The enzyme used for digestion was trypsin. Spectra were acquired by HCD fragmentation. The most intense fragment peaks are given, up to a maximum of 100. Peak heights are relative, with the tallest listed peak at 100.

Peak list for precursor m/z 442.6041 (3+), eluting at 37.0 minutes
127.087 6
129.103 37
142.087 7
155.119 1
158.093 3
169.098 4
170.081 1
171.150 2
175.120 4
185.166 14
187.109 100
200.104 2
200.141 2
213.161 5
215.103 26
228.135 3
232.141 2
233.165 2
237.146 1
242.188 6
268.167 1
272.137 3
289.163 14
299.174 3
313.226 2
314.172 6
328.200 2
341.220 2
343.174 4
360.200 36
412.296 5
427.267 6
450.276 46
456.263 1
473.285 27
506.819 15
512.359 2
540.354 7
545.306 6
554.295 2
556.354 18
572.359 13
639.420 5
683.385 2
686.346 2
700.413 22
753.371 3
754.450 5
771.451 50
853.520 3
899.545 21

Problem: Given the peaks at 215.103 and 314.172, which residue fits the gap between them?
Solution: Taking the difference yields 99.069, in agreement with valine (V), residue mass 99.068.

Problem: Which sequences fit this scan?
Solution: DVVIKAQVLAGGR, very strong

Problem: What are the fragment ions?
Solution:
mz,ion
187.11,a2
771.45,y8
450.28,y9++
360.20,y4
473.29,y5
215.10,b2
700.41,y7
899.55,y9
556.35,y11++
506.82,y10++
185.17,VI-CO internal
289.16,y3
572.36,y6
314.17,b3
242.19,IK internal
427.27,b8++
754.45,b7
412.30,VIKA internal
213.16,VI internal
175.12,y1
343.17,y4-NH3
158.09,y1-NH3
853.52,b8
228.14,QV internal
272.14,y3-NH3
299.17,AQV internal
683.39,y7-NH3
341.22,QVL internal
328.20,KAQ internal
200.10,AQ internal
232.14,y2
200.14,KA internal
313.23,IKA internal
237.15,y5++
456.26,y5-NH3

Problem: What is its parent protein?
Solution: Succinate--CoA ligase [ADP-forming] subunit beta, mitochondrial (SUCLA2, Q9P2R7), residues 94 to 106.